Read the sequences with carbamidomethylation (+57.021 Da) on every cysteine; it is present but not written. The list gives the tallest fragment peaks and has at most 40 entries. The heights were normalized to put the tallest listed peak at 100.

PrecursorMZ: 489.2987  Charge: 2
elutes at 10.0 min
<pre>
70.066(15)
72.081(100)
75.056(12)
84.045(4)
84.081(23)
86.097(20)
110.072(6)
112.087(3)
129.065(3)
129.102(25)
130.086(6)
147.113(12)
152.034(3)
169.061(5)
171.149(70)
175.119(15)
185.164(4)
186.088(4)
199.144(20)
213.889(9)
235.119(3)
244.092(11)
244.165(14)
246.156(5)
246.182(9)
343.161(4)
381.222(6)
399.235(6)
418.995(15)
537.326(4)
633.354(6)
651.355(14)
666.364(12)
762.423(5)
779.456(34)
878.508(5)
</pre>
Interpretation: VVIERPHK [firm, 99%]
PTMs: none | Precursor error: +1.1 ppm | Intensity explained: 74% | Backbone bonds with an ion: 6 of 7 | Neutral mass: 976.583 Da
Identified fragments:
m/z 72.081: immonium V
m/z 171.149: a2
m/z 779.456: y6
m/z 129.102: y1-H2O
m/z 84.081: immonium K-NH3
m/z 86.097: immonium L/I
m/z 199.144: b2
m/z 70.066: immonium P
m/z 666.364: y5
m/z 147.113: y1
m/z 130.086: y1-NH3
m/z 381.222: y3
m/z 399.235: IER internal
m/z 110.072: immonium H
m/z 762.423: y6-NH3
m/z 878.508: y7
m/z 84.045: immonium E-H2O
m/z 537.326: y4
m/z 235.119: PH internal
m/z 112.087: immonium R-NH3

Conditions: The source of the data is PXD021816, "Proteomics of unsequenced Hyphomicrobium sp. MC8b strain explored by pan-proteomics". The sample originates from Hyphomicrobium sp. MC8b. Conditions of this sample: strain: MC8b; material: cells; medium: mineral minimal medium; time: exponential phase; genome: PRJEB40967. Proteolysis: trypsin. The instrument was Q Exactive HF.